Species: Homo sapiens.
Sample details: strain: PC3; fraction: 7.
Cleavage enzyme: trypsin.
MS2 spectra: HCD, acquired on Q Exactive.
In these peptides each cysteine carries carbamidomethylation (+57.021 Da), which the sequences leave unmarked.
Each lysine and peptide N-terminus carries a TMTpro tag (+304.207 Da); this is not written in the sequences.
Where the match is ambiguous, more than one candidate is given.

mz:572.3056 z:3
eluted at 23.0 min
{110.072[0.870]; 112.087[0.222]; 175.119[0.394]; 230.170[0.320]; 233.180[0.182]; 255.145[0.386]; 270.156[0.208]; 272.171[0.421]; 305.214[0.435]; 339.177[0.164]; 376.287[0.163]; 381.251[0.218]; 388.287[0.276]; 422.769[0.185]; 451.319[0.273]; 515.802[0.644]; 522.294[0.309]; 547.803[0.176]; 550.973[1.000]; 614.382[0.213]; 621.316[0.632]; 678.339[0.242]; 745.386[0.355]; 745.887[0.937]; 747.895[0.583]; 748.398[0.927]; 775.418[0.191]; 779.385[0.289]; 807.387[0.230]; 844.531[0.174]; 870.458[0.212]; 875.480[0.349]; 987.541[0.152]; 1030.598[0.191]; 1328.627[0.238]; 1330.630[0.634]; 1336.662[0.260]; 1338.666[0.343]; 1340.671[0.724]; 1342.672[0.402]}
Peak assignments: y1 +R (175.119); y2 +P (272.171); y4++ +GK (381.251); y7++ +GEM(ox) (547.803); b4 (621.316); b5 +G (678.339); b6 +E (807.387); y2-NH3 (255.145); y5-CH4SO (844.531); y7-CH4SO (1030.598); y7-CH4SO++ (515.802); a6 (779.385); prec-CH4SO+++ (550.973); R-NH3 immonium (112.087); tag ion (305.214)
Hits: {"GSGDGEM(ox)GKPR": "99%"}
Calculated monoisotopic mass: 1713.8965 Da | Explained intensity: 37% | Neutral mass: 1713.895 Da